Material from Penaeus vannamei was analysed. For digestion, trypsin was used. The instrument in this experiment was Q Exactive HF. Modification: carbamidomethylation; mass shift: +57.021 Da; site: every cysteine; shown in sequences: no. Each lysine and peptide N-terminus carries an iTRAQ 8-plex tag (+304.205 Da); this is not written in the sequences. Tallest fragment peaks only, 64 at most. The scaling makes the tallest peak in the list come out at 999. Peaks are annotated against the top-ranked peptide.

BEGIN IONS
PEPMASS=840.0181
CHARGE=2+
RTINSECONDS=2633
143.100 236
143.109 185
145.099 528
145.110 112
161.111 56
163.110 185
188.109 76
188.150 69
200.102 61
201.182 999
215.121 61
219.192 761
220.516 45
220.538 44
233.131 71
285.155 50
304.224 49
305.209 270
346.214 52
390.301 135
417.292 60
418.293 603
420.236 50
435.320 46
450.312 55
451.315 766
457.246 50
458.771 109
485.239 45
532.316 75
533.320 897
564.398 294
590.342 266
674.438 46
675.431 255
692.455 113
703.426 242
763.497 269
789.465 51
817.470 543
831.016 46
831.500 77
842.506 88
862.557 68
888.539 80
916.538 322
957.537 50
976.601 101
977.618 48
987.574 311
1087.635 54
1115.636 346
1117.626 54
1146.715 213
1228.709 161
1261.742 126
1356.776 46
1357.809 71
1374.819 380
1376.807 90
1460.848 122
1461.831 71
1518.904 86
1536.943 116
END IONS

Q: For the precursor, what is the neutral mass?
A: 1678.022 Da, i.e. (m/z − 1.00728) × 2.

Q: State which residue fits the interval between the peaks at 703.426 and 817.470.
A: The interval measures 114.044 and matches asparagine (N), residue mass 114.043.

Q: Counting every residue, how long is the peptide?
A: Peptide length = 10 residues.

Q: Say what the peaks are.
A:
ion	m/z
y1 +K	451.315
y2 +I	564.398
y3 +Q	692.455
y4 +A	763.497
y5 +V	862.557
y6 +N	976.601
y8 +GL	1146.715
y9 +D	1261.742
b1 +L	418.293
b2 +D	533.320
b3 +G	590.342
b4 +L	703.426
b5 +N	817.470
b6 +V	916.538
b7 +A	987.574
b8 +Q	1115.636
b9 +I	1228.709
y3-NH3	675.431
a1	390.301
a6	888.539
a8	1087.635
prec-H2O(2+)	831.016
prec-NH3(2+)	831.500
internal AQ	200.102
internal GLN	285.155
whole tag	305.209

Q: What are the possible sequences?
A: LDGLNVAQIK
Assignment confidence: high, 99%